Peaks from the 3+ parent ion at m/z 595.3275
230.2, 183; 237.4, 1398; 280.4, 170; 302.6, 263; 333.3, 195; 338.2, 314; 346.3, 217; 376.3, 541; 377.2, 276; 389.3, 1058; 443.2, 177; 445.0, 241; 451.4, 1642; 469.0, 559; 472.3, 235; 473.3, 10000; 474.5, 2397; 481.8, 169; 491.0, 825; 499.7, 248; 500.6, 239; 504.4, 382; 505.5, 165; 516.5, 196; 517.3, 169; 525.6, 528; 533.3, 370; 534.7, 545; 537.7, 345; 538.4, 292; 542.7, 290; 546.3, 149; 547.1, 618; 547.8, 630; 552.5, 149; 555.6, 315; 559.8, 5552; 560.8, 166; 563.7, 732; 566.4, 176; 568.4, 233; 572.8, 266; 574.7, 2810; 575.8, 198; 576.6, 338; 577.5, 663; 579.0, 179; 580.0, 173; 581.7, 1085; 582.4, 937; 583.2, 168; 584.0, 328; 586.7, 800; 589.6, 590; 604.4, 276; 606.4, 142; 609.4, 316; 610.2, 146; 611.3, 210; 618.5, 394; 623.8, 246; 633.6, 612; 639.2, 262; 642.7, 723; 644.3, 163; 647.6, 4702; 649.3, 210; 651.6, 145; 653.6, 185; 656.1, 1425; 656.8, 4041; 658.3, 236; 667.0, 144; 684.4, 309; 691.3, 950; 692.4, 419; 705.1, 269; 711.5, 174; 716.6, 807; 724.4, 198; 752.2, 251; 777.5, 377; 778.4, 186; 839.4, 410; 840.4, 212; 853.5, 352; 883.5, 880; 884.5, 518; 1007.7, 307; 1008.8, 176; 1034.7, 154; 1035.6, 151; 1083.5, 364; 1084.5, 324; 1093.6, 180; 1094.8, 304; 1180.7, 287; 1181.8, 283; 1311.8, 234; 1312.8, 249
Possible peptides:
1) TEITHVAMPISMPK[TMT6plex] 0.99
PTMs: a TMT 6/10/11-plex tag on K14
Molecular formula: C76[13C]4H135N18[15N]O22S2
Protein: Ribosome production factor 1 (PAPYR_6219, A0ABQ8UI52)
Position in protein: 1330-1343
Organism: Paratrimastix pyriformis
Measured neutral mass: 1782.961 Da
Stretches of unproven order: T1-E2, I3-H5, V6-M8
Fragment assignments: y2 at 473.3 | b12-H2O²⁺ at 647.6 | b12²⁺ at 656.8 | y2+i at 474.5 | y6²⁺ at 451.4 | y2²⁺ at 237.4 | b11-H2O²⁺ at 581.7 | y4 at 691.3 | b5 at 582.4 | b8 at 883.5 | b9²⁺ at 491.0 | y1 at 376.3 | y4+i at 692.4 | y12²⁺ at 777.5 | b11 at 1180.7 | y3 at 604.4 | b13²⁺ at 705.1 | b12 at 1311.8

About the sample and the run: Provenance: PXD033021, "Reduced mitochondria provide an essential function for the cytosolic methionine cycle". Organism: Paratrimastix pyriformis. Conditions of this sample: material: cells; tmt channels: differential centrifugation subcellular fractions (LOPIT). Protease used: trypsin. Precursors were fragmented using CID; instrument: Orbitrap Fusion. Fragment m/z values are accurate only to about 0.5.